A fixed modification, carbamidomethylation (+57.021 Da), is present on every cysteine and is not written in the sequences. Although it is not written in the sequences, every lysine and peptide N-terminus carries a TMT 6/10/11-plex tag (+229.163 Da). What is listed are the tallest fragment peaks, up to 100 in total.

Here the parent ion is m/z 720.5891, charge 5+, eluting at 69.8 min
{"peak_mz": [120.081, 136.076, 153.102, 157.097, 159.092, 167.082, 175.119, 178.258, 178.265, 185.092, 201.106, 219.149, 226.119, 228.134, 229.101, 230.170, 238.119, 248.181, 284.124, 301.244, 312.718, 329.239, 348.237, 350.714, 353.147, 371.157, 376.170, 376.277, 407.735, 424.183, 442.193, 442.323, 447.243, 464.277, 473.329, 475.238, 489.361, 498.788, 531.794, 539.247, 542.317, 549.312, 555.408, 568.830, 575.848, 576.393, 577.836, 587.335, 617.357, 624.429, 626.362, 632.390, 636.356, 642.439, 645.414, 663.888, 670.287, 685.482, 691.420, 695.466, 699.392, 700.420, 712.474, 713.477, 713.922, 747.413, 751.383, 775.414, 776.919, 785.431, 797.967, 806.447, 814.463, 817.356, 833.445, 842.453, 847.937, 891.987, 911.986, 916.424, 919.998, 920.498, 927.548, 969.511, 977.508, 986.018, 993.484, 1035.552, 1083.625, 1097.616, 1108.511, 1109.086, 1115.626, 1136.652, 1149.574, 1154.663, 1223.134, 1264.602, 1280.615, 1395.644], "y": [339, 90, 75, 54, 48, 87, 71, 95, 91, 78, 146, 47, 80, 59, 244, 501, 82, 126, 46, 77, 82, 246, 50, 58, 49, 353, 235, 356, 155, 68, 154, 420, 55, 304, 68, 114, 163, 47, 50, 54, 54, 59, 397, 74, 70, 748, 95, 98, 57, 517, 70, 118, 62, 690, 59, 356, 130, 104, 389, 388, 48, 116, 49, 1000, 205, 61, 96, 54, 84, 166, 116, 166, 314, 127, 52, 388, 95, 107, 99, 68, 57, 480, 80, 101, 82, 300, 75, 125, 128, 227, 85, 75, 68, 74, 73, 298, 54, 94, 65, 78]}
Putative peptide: VIISAPSADAPMFVMGVNQDKYDN(+0.98)SLK - 99%
Elemental formula: C152[13C]12H263N34[15N]3O48S2 | Calculated monoisotopic mass: 3597.9031 Da | Error: +1.7 ppm | Matched intensity: 70% | Backbone bonds with an ion: 21 of 26 | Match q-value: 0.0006 | Order not fixed by the main ion series: P6-D9, P11-M12, Q19-D20
Annotation: imm. F = 120.081 | imm. Y = 136.076 | internal GV = 157.097 | internal PS-H2O = 167.082 | internal PS = 185.092 | internal PM-CO = 201.106 | internal PM = 229.101 | whole tag = 230.170 | internal DAP = 284.124 | a1 = 301.244 | b1 = 329.239 | internal PSAD = 371.157 | internal PMF = 376.170 | y1 = 376.277 | internal PSADA = 442.193 | b2 = 442.323 | internal PMFV = 475.238 | y2 = 489.361 | internal PSADAP = 539.247 | b3 = 555.408 | y3 = 576.393 | b4-H2O = 624.429 | internal DKY = 636.356 | b4 = 642.439 | y7 2+ = 663.888 | a5 = 685.482 | y4 = 691.420 | b5-H2O = 695.466 | b5 = 713.477 | internal DKYD = 751.383 | y9-NH3 2+ = 776.919 | y9 2+ = 785.431 | y5 = 806.447 | y10-H2O 2+ = 833.445 | y10 2+ = 842.453 | y11 2+ = 891.987 | y12-NH3 2+ = 911.986 | y12 2+ = 920.498 | y6 = 969.511 | y13-NH3 2+ = 977.508 | y13 2+ = 986.018 | y14 2+ = 1035.552 | b9 = 1083.625 | y15 2+ = 1109.086 | b10-H2O = 1136.652 | b10 = 1154.663 | y17 2+ = 1223.134

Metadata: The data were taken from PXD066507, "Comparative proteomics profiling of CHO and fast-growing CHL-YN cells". The sample was obtained from Cricetulus griseus. Recorded for this sample: tmt channels: CHO-K1-IgG cells, CHL-YN-IgG cells, lung tissue (triplicates); fraction: 12. Digestion: trypsin. Instrument: Orbitrap Fusion Lumos (fragmentation by HCD).